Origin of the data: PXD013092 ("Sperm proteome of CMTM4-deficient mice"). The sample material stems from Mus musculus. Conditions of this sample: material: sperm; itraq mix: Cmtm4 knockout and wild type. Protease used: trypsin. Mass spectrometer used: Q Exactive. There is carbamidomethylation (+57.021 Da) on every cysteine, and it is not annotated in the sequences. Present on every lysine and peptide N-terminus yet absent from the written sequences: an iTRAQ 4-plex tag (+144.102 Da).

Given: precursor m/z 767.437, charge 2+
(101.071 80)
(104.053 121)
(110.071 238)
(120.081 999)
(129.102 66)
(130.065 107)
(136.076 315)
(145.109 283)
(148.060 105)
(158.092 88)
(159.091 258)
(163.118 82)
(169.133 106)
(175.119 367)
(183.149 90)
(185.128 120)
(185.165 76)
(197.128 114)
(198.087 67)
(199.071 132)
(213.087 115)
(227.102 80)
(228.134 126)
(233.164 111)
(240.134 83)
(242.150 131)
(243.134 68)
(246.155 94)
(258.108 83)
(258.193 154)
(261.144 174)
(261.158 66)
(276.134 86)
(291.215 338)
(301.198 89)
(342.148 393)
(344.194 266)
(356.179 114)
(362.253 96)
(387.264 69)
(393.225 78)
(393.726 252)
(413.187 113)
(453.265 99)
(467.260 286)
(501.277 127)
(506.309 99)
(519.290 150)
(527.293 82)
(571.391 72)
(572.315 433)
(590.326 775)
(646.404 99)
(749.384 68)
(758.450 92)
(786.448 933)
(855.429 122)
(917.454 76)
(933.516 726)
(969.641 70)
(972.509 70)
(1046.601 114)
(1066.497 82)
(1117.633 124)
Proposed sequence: LSSSAPVFLAGVLE
Match probability: 0.99
Not ruled out: none
PTMs: only the fixed ones
Matched intensity: 54%
Protein match: Histone H2A-Bbd type 1 (H2ab1, Q9CQ70)
Measured neutral mass: 1532.859 Da
Specificity: one end was not made by the enzyme
Residues whose order the peaks leave open: P6-V7, G11-V12
Assigned peaks:
| m/z | ion |
|---|---|
| 120.08 | immonium F |
| 145.11 | whole tag |
| 148.06 | y1 |
| 169.13 | internal-PV-CO |
| 185.13 | internal-LA |
| 197.13 | internal-PV |
| 228.13 | internal-AGV |
| 233.16 | internal-FL-CO |
| 242.15 | internal-LAG |
| 243.13 | y2-H2O |
| 258.19 | b1 |
| 261.14 | y2 |
| 261.16 | internal-FL |
| 344.19 | internal-PVF |
| 501.28 | b4-H2O |
| 519.29 | b4 |
| 572.32 | b5-H2O |
| 590.33 | b5 |
| 758.45 | a7 |
| 786.45 | b7 |
| 933.52 | b8 |
| 1046.60 | b9 |
| 1117.63 | b10 |